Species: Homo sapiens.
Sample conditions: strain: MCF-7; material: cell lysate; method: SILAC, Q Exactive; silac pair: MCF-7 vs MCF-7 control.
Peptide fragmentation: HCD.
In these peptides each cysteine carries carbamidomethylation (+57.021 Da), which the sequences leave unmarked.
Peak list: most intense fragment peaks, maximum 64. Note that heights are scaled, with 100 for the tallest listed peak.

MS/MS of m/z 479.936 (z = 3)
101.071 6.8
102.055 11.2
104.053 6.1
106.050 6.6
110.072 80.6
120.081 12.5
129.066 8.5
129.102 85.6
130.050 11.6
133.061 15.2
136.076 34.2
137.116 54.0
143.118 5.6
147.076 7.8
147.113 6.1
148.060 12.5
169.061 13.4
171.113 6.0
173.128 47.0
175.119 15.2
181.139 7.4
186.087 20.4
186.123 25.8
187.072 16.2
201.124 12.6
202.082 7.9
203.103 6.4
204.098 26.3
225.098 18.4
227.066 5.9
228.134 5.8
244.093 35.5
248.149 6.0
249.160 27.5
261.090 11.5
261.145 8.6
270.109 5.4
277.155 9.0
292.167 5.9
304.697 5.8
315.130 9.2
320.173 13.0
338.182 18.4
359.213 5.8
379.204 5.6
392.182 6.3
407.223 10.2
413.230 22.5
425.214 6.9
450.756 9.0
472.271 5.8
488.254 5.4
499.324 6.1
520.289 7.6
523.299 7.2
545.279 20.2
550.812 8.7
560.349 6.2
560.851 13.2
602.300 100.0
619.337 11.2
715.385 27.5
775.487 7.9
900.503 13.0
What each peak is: 175.119 y1 | 488.254 y4 | 545.279 y5 | 602.300 y6 | 715.385 y7 | 900.503 y9 | 450.756 y9(2+) | 550.812 y11(2+) | 619.337 y12(2+) | 413.230 y12(3+) | 201.124 b2 | 338.182 b3 | 425.214 b4 | 320.173 b3-H2O | 520.289 b5-H2O | 173.128 a2 | 186.087 int GGA | 228.134 int IGG | 101.071 Q immonium | 110.072 H immonium
Hits:
1. SLHSIGKIGGAQNR: confident, 99%
Chemical formula: C60H104N22O19
Share of listed intensity explained: 43%
Backbone bonds with an ion: 9 of 13
Species: Homo sapiens
Observed mass: 1436.786 Da
Order not shown by the fragments: S1-L2, G6-K7, A11-N13